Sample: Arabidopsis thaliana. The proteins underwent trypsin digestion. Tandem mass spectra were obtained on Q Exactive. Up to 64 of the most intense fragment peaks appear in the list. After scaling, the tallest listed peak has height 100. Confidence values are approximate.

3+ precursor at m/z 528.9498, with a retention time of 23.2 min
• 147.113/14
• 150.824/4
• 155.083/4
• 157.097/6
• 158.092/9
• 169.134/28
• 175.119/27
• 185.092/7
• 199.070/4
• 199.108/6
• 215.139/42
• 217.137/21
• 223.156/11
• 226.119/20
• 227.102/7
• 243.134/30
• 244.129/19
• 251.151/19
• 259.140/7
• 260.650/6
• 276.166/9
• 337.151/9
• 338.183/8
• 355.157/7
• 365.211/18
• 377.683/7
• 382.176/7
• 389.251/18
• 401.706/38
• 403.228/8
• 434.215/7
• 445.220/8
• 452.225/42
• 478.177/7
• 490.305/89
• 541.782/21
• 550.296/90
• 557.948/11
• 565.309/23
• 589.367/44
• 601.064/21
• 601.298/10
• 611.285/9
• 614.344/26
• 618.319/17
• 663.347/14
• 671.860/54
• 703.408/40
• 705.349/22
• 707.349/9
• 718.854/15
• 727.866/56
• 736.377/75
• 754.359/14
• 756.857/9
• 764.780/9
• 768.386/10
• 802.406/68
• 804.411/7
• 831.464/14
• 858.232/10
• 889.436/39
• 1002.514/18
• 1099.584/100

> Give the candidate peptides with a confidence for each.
{"IEDKPGNQNVTLTR": "99%"}

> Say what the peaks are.
y10 (1099.584), y10^2 (550.296), y13^2 (736.377), y13-17^2 (727.866), y12^2 (671.860), y5 (589.367), a2 (215.139), y6 (703.408), b2 (243.134), y1 (175.119), y11^2 (614.344), y10-17^2 (541.782), internal DK (244.129), y3 (389.251), y7 (831.464), y12-17^2 (663.347), y2 (276.166), y1-17 (158.092), y2-17 (259.140), internal PG (155.083)

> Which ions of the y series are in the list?
y1, y2, y3, y5, y6, y7, y10, y11, y12 and y13.

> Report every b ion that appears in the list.
b2.